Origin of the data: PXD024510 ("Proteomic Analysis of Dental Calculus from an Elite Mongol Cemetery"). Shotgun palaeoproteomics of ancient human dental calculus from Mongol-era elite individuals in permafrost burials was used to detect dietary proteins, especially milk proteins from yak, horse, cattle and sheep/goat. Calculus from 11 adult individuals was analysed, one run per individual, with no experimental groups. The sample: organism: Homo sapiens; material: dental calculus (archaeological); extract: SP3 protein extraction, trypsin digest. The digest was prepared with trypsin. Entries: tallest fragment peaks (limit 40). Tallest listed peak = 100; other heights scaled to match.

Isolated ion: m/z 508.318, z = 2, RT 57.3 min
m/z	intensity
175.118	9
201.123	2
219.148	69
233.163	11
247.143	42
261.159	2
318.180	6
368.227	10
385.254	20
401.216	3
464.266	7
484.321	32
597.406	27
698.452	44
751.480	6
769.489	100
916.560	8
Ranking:
#1 VFATIVPLR: 0.99
Modifications: none | Chemical formula: C49H82N12O11 | Calculated mass: 1014.6226 Da | Bond coverage: 7 of 8
Peaks accounted for: 175.12: y(1); 219.15: a(2); 247.14: b(2); 318.18: b(3); 368.23: y(3)-NH3; 385.25: y(3); 401.22: b(4)-H2O; 484.32: y(4); 597.41: y(5); 698.45: y(6); 751.48: y(7)-H2O; 769.49: y(7); 916.56: y(8)